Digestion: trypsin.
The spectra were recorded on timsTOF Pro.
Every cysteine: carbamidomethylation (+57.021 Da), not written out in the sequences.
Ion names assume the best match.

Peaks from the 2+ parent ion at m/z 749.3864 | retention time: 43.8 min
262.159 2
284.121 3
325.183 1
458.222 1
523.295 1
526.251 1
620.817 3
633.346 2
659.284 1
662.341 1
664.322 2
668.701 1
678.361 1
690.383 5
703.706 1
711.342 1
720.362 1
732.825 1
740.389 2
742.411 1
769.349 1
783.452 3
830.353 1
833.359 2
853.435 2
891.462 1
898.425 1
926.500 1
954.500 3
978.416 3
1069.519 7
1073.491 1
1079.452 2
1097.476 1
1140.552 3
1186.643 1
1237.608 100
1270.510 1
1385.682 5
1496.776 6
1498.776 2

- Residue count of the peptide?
  The peptide is 13 residues long.

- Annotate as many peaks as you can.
  - y11, 1237.608
- y9, 1069.519
- y6, 690.383
- y10, 1140.552
- y8, 954.500
- precursor-H2O(2+), 740.389
- y7, 853.435
- b10-H2O, 1073.491
- y9-H2O(2+), 526.251

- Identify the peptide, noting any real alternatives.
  {"LFPADTYGPEFIK": "99%"}

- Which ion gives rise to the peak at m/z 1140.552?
  The m/z 1140.552 peak is y10, meaning the last 10 residues (ADTYGPEFIK), charge 1+.